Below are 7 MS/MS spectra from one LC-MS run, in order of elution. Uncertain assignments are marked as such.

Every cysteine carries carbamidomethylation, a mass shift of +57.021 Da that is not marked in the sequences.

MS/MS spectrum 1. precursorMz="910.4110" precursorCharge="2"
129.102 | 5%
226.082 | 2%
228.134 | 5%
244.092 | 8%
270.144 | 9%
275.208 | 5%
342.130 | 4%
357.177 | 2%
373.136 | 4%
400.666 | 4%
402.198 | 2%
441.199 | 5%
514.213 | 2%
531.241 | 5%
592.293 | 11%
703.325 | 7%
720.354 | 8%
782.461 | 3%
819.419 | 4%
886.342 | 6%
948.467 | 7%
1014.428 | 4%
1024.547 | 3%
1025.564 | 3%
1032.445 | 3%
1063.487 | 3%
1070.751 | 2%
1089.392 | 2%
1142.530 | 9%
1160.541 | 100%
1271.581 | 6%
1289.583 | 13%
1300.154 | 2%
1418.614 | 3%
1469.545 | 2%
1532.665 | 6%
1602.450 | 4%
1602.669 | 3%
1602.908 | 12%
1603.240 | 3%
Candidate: SSLNEEPDEVQSDDKK (prob. 0.99)
Peak assignments:
129.102 | 5% (y1-18)
226.082 | 2% (int. NE-18)
228.134 | 5% (int. LN)
244.092 | 8% (int. NE)
270.144 | 9% (b3-18)
275.208 | 5% (y2)
342.130 | 4% (int. EPD)
357.177 | 2% (int. LNE)
373.136 | 4% (int. NEE)
400.666 | 4% (unassigned)
402.198 | 2% (b4)
441.199 | 5% (int. PDEV)
514.213 | 2% (b5-17)
531.241 | 5% (b5)
592.293 | 11% (y5)
703.325 | 7% (y6-17)
720.354 | 8% (y6)
782.461 | 3% (unassigned)
819.419 | 4% (y7)
886.342 | 6% (unassigned)
948.467 | 7% (y8)
1014.428 | 4% (unassigned)
1024.547 | 3% (unassigned)
1025.564 | 3% (unassigned)
1032.445 | 3% (unassigned)
1063.487 | 3% (y9)
1070.751 | 2% (unassigned)
1089.392 | 2% (unassigned)
1142.530 | 9% (y10-18)
1160.541 | 100% (y10)
1271.581 | 6% (y11-18)
1289.583 | 13% (y11)
1300.154 | 2% (unassigned)
1418.614 | 3% (y12)
1469.545 | 2% (unassigned)
1532.665 | 6% (y13)
1602.450 | 4% (unassigned)
1602.669 | 3% (unassigned)
1602.908 | 12% (unassigned)
1603.240 | 3% (unassigned)

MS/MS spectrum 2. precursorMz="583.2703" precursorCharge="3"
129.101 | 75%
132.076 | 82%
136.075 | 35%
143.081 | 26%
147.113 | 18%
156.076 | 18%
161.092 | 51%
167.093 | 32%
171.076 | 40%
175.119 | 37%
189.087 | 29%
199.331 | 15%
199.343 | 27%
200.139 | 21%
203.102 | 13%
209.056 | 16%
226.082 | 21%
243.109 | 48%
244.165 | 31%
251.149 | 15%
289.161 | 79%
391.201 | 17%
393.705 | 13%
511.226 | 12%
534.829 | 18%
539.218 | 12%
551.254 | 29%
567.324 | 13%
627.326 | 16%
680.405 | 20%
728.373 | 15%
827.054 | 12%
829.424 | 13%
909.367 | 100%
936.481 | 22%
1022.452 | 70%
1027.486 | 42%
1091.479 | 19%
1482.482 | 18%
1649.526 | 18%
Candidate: NQVDSIM(+15.99)DTTHVM(+15.99)PK (prob. 0.99)
Peak assignments:
129.101 | 75% (y1-18)
132.076 | 82% (unassigned)
136.075 | 35% (unassigned)
143.081 | 26% (unassigned)
147.113 | 18% (y1)
156.076 | 18% (unassigned)
161.092 | 51% (unassigned)
167.093 | 32% (unassigned)
171.076 | 40% (unassigned)
175.119 | 37% (unassigned)
189.087 | 29% (unassigned)
199.331 | 15% (unassigned)
199.343 | 27% (unassigned)
200.139 | 21% (unassigned)
203.102 | 13% (unassigned)
209.056 | 16% (unassigned)
226.082 | 21% (b2-17)
243.109 | 48% (b2)
244.165 | 31% (y2)
251.149 | 15% (unassigned)
289.161 | 79% (unassigned)
391.201 | 17% (y3)
393.705 | 13% (unassigned)
511.226 | 12% (unassigned)
534.829 | 18% (unassigned)
539.218 | 12% (unassigned)
551.254 | 29% (unassigned)
567.324 | 13% (unassigned)
627.326 | 16% (y5)
680.405 | 20% (unassigned)
728.373 | 15% (y6)
827.054 | 12% (unassigned)
829.424 | 13% (y7)
909.367 | 100% (unassigned)
936.481 | 22% (unassigned)
1022.452 | 70% (unassigned)
1027.486 | 42% (y9-64)
1091.479 | 19% (y9)
1482.482 | 18% (unassigned)
1649.526 | 18% (unassigned)

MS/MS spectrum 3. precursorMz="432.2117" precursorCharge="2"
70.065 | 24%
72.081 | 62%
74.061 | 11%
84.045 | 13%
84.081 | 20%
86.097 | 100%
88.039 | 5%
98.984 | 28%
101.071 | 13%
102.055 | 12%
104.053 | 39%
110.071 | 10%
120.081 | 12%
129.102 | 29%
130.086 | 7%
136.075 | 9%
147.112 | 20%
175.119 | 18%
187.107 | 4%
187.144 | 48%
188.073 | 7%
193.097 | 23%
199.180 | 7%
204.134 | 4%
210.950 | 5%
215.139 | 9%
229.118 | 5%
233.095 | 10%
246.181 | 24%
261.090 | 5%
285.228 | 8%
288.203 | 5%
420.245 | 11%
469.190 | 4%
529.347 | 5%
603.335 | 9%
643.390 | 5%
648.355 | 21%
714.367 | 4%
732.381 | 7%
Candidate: MEELDVK (prob. 0.95)
Peak assignments:
70.065 | 24% (unassigned)
72.081 | 62% (immonium V)
74.061 | 11% (unassigned)
84.045 | 13% (immonium E-18)
84.081 | 20% (immonium K-17)
86.097 | 100% (immonium L/I)
88.039 | 5% (immonium D)
98.984 | 28% (unassigned)
101.071 | 13% (unassigned)
102.055 | 12% (immonium E)
104.053 | 39% (immonium M)
110.071 | 10% (unassigned)
120.081 | 12% (unassigned)
129.102 | 29% (y1-18)
130.086 | 7% (y1-17)
136.075 | 9% (unassigned)
147.112 | 20% (y1)
175.119 | 18% (unassigned)
187.107 | 4% (unassigned)
187.144 | 48% (unassigned)
188.073 | 7% (unassigned)
193.097 | 23% (unassigned)
199.180 | 7% (unassigned)
204.134 | 4% (unassigned)
210.950 | 5% (unassigned)
215.139 | 9% (unassigned)
229.118 | 5% (int. LD)
233.095 | 10% (a2)
246.181 | 24% (y2)
261.090 | 5% (b2)
285.228 | 8% (unassigned)
288.203 | 5% (unassigned)
420.245 | 11% (unassigned)
469.190 | 4% (unassigned)
529.347 | 5% (unassigned)
603.335 | 9% (y5)
643.390 | 5% (unassigned)
648.355 | 21% (unassigned)
714.367 | 4% (y6-18)
732.381 | 7% (y6)

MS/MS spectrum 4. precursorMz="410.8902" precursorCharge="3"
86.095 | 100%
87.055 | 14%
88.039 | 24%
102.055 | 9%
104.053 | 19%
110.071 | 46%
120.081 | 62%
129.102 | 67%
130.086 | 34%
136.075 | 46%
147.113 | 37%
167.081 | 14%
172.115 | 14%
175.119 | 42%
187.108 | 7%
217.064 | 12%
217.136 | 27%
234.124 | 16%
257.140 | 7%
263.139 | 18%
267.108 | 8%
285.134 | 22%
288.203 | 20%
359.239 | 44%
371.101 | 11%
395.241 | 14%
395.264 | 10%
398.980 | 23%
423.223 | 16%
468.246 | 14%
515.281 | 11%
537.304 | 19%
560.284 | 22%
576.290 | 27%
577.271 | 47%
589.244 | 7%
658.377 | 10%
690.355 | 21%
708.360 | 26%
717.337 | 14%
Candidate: KLENLDELEK (prob. 0.60)
Peak assignments:
86.095 | 100% (immonium L/I)
87.055 | 14% (immonium N)
88.039 | 24% (immonium D)
102.055 | 9% (immonium E)
104.053 | 19% (unassigned)
110.071 | 46% (unassigned)
120.081 | 62% (unassigned)
129.102 | 67% (y1-18)
130.086 | 34% (y1-17)
136.075 | 46% (unassigned)
147.113 | 37% (y1)
167.081 | 14% (unassigned)
172.115 | 14% (unassigned)
175.119 | 42% (unassigned)
187.108 | 7% (unassigned)
217.064 | 12% (unassigned)
217.136 | 27% (unassigned)
234.124 | 16% (unassigned)
257.140 | 7% (unassigned)
263.139 | 18% (unassigned)
267.108 | 8% (unassigned)
285.134 | 22% (unassigned)
288.203 | 20% (unassigned)
359.239 | 44% (unassigned)
371.101 | 11% (unassigned)
395.241 | 14% (unassigned)
395.264 | 10% (unassigned)
398.980 | 23% (unassigned)
423.223 | 16% (unassigned)
468.246 | 14% (b4-17)
515.281 | 11% (unassigned)
537.304 | 19% (unassigned)
560.284 | 22% (unassigned)
576.290 | 27% (unassigned)
577.271 | 47% (unassigned)
589.244 | 7% (unassigned)
658.377 | 10% (unassigned)
690.355 | 21% (unassigned)
708.360 | 26% (unassigned)
717.337 | 14% (unassigned)

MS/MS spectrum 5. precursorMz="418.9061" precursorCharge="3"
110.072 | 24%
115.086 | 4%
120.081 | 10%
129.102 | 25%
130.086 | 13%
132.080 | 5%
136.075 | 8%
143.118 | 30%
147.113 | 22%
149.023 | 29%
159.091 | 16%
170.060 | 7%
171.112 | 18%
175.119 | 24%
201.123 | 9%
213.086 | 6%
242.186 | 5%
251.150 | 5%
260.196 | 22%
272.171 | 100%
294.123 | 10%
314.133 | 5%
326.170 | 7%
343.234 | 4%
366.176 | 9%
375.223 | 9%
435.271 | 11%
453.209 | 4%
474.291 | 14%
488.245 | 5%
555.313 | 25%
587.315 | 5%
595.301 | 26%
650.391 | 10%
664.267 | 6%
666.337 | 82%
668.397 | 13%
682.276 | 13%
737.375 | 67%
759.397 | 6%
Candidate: KLTPDIVTDPR (prob. 0.99)
Peak assignments:
110.072 | 24% (unassigned)
115.086 | 4% (unassigned)
120.081 | 10% (unassigned)
129.102 | 25% (unassigned)
130.086 | 13% (unassigned)
132.080 | 5% (unassigned)
136.075 | 8% (unassigned)
143.118 | 30% (unassigned)
147.113 | 22% (unassigned)
149.023 | 29% (unassigned)
159.091 | 16% (unassigned)
170.060 | 7% (unassigned)
171.112 | 18% (unassigned)
175.119 | 24% (y1)
201.123 | 9% (unassigned)
213.086 | 6% (unassigned)
242.186 | 5% (b2)
251.150 | 5% (unassigned)
260.196 | 22% (unassigned)
272.171 | 100% (y2)
294.123 | 10% (unassigned)
314.133 | 5% (int. TPD)
326.170 | 7% (int. PDI)
343.234 | 4% (b3)
366.176 | 9% (unassigned)
375.223 | 9% (unassigned)
435.271 | 11% (unassigned)
453.209 | 4% (unassigned)
474.291 | 14% (unassigned)
488.245 | 5% (y4)
555.313 | 25% (b5)
587.315 | 5% (y5)
595.301 | 26% (unassigned)
650.391 | 10% (b6-18)
664.267 | 6% (unassigned)
666.337 | 82% (unassigned)
668.397 | 13% (b6)
682.276 | 13% (unassigned)
737.375 | 67% (unassigned)
759.397 | 6% (unassigned)
Probably co-isolated: VAACFLR (2+, m/z 418.72): b2 at 171.112, y3 at 435.271, y4 at 595.301, y5 at 666.337, y6 at 737.375

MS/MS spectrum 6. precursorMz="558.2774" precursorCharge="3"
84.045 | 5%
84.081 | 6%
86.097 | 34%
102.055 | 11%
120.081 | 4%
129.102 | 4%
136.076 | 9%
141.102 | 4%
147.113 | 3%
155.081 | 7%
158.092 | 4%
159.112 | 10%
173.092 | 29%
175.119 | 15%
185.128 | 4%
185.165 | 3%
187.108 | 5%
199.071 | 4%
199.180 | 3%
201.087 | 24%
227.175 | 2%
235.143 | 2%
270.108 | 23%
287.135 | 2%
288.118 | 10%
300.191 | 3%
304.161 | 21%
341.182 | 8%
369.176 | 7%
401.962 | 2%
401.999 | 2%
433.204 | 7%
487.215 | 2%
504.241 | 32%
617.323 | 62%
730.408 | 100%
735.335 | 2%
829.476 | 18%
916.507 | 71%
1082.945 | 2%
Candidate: YVPAGSPSEPNVDGVGK (prob. 0.60); or TALSESEIFNYLER selected as M+1 (prob. 0.10)
Peak assignments (top candidate):
84.045 | 5% (immonium E-18)
84.081 | 6% (immonium K-17)
86.097 | 34% (unassigned)
102.055 | 11% (immonium E)
120.081 | 4% (unassigned)
129.102 | 4% (y1-18)
136.076 | 9% (immonium Y)
141.102 | 4% (unassigned)
147.113 | 3% (y1)
155.081 | 7% (unassigned)
158.092 | 4% (unassigned)
159.112 | 10% (unassigned)
173.092 | 29% (unassigned)
175.119 | 15% (unassigned)
185.128 | 4% (unassigned)
185.165 | 3% (unassigned)
187.108 | 5% (y2-17)
199.071 | 4% (unassigned)
199.180 | 3% (unassigned)
201.087 | 24% (unassigned)
227.175 | 2% (unassigned)
235.143 | 2% (a2)
270.108 | 23% (unassigned)
287.135 | 2% (unassigned)
288.118 | 10% (unassigned)
300.191 | 3% (unassigned)
304.161 | 21% (unassigned)
341.182 | 8% (unassigned)
369.176 | 7% (unassigned)
401.962 | 2% (unassigned)
401.999 | 2% (unassigned)
433.204 | 7% (unassigned)
487.215 | 2% (unassigned)
504.241 | 32% (unassigned)
617.323 | 62% (unassigned)
730.408 | 100% (unassigned)
735.335 | 2% (unassigned)
829.476 | 18% (unassigned)
916.507 | 71% (unassigned)
1082.945 | 2% (unassigned)
Probably co-isolated: AESVLLAEER (2+, m/z 558.80): y1 at 175.119, b2 at 201.087, b3 at 288.118, y2 at 304.161, y3 at 433.204, y4 at 504.241, y5 at 617.323, y6 at 730.408, y7 at 829.476, y8 at 916.507

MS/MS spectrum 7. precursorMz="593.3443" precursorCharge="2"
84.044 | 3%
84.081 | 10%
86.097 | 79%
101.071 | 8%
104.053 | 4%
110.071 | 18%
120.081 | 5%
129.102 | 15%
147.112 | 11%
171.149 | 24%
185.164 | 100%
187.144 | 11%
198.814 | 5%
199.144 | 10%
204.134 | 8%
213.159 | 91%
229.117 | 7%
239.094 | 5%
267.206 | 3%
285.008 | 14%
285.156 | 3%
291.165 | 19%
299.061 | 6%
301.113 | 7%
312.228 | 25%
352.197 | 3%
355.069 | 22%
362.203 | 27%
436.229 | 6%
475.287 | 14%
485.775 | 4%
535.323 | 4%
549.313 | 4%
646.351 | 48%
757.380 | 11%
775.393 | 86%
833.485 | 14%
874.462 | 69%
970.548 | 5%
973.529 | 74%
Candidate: VIVVEGNIASGK (prob. 0.99)
Peak assignments:
84.044 | 3% (immonium E-18)
84.081 | 10% (immonium K-17)
86.097 | 79% (immonium L/I)
101.071 | 8% (unassigned)
104.053 | 4% (unassigned)
110.071 | 18% (unassigned)
120.081 | 5% (unassigned)
129.102 | 15% (y1-18)
147.112 | 11% (y1)
171.149 | 24% (int. VV-28)
185.164 | 100% (a2)
187.144 | 11% (unassigned)
198.814 | 5% (unassigned)
199.144 | 10% (int. VV)
204.134 | 8% (y2)
213.159 | 91% (b2)
229.117 | 7% (int. VE)
239.094 | 5% (unassigned)
267.206 | 3% (unassigned)
285.008 | 14% (unassigned)
285.156 | 3% (int. GNI)
291.165 | 19% (y3)
299.061 | 6% (unassigned)
301.113 | 7% (int. EGN)
312.228 | 25% (b3)
352.197 | 3% (unassigned)
355.069 | 22% (unassigned)
362.203 | 27% (y4)
436.229 | 6% (unassigned)
475.287 | 14% (y5)
485.775 | 4% (unassigned)
535.323 | 4% (unassigned)
549.313 | 4% (unassigned)
646.351 | 48% (y7)
757.380 | 11% (y8-18)
775.393 | 86% (y8)
833.485 | 14% (unassigned)
874.462 | 69% (y9)
970.548 | 5% (unassigned)
973.529 | 74% (y10)
Probably co-isolated: TIHGQIIQFK (2+, m/z 592.84): b3 at 352.197, y4 at 535.323, y7 at 833.485, y8 at 970.548

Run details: Sample: Schistosoma mansoni. Sample conditions: material: esophageal fragment of adult worm; time: adult, 45 days after mouse infection. Enzymatic digestion was performed using trypsin. The mass spectrometer was Q Exactive HF.